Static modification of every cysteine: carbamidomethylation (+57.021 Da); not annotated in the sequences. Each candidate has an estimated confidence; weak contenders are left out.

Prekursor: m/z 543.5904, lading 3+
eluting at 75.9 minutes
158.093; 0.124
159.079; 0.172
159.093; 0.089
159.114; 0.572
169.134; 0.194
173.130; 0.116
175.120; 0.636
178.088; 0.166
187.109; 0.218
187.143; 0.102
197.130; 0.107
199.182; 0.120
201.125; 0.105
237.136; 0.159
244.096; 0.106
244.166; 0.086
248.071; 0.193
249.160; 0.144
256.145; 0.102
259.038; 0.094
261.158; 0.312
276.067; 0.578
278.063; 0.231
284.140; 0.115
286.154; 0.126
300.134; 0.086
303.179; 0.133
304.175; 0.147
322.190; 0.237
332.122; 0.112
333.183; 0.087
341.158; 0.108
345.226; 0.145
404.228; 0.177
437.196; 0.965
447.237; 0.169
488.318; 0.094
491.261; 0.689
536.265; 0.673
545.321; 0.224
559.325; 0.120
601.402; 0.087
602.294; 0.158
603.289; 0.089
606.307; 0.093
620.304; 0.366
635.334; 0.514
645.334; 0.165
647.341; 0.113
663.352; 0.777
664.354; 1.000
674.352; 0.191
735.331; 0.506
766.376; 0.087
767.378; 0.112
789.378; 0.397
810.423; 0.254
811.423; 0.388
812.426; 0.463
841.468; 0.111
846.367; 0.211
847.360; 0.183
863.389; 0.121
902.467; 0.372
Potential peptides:
1) [Delta:H(2)C(2)]-SWHVVMQDESTQR, probability 90%
Precursor error: +5.0 ppm
Identified fragments: y1-NH3 = 158.09, W immonium = 159.09, y1 = 175.12, y2-NH3 = 286.15, b2 = 300.13, y2 = 303.18, y3 = 404.23, b3 = 437.20, y4 = 491.26, b4 = 536.27, y5-H2O = 602.29, y5 = 620.30, b5 = 635.33, y6 = 735.33, b6 = 766.38, y7-NH3 = 846.37, y7 = 863.39

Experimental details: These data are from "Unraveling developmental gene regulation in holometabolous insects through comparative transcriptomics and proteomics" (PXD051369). Origin (species): Bombyx mori. Experimental condition: material: whole animal; time: egg, freshly laid (white); stage: egg. Digestion enzyme: trypsin. Instrument and fragmentation method: Orbitrap Exploris 480, HCD.